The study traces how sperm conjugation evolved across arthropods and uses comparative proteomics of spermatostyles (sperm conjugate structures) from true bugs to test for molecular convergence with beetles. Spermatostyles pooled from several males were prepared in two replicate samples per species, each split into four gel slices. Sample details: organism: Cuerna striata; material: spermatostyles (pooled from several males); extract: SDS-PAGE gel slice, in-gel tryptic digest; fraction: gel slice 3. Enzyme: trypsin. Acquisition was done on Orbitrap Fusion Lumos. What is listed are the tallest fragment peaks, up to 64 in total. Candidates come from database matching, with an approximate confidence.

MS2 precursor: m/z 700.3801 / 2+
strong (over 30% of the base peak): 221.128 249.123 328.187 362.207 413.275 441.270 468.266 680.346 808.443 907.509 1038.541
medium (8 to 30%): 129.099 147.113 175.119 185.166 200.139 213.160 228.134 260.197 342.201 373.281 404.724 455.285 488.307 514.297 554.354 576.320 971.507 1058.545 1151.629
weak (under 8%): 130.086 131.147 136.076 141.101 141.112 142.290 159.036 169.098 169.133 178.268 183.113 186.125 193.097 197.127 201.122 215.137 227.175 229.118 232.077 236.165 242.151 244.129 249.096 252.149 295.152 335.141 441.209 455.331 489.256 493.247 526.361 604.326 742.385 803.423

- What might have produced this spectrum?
  - TFIMVKPDGVHR (confidence 99%)

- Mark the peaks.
    680.346 y6
  1038.541 y9
  249.123 b2
  808.443 y7
  907.509 y8
  362.207 b3
  221.128 a2
  468.266 y4
  971.507 b9-H2O
  1151.629 y10
  175.119 y1
  576.320 y10++
  404.724 y7++
  493.247 b4
  295.152 y2-NH3

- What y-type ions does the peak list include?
  y1, y4, y6, y7, y8, y9 and y10.

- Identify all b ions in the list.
  b2, b3 and b4.

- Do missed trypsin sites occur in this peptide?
  It has none.

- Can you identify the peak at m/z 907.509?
  m/z 907.509 is due to y8, that is, the last 8 residues (VKPDGVHR), charge 1+.